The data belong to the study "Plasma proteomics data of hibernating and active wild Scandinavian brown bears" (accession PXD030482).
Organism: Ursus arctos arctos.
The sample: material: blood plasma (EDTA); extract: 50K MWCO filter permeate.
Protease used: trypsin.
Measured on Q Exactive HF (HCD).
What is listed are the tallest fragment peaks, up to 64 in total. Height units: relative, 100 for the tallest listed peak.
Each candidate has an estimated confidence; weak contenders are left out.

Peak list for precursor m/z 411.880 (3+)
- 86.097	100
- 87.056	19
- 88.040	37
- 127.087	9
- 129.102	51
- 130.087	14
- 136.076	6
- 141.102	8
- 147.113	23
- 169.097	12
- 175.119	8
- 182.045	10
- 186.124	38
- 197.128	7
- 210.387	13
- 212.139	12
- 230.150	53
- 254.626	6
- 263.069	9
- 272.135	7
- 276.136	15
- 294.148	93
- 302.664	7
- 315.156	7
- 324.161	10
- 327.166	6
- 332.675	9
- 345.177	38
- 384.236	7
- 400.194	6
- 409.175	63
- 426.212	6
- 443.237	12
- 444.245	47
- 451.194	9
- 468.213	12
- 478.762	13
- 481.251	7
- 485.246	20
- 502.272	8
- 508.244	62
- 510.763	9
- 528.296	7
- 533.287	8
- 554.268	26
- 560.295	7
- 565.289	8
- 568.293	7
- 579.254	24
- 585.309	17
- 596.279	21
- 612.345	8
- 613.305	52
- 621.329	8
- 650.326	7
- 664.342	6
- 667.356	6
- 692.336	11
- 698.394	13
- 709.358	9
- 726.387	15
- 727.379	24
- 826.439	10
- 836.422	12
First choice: NVRDQLVDM(ox)K (0.99)
Modifications: oxidation on M9
Elemental formula: C50H88N16O18S
Monoisotopic mass: 1232.6183 Da
Share of listed intensity explained: 72%
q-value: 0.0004
Residues the ladder does not order: R3-D4
Identified fragments:
- immonium L/I, 86.097
- a1, 87.056
- immonium D, 88.040
- y1-H2O, 129.102
- y1-NH3, 130.087
- y1, 147.113
- a2, 186.124
- y2-CH4SO, 230.150
- y4++, 254.626
- int(DM(ox)), 263.069
- int(RD), 272.135
- y2-H2O, 276.136
- y2, 294.148
- y3-CH4SO, 345.177
- int(RDQ), 400.194
- y3, 409.175
- y4-CH4SO, 444.245
- y8-CH4SO++, 478.762
- b4, 485.246
- y4, 508.244
- y8++, 510.763
- y9-CH4SO++, 528.296
- y9++, 560.295
- a5, 585.309
- b5-NH3, 596.279
- b5, 613.305
- y5, 621.329
- a6, 698.394
- b6-NH3, 709.358
- b6, 726.387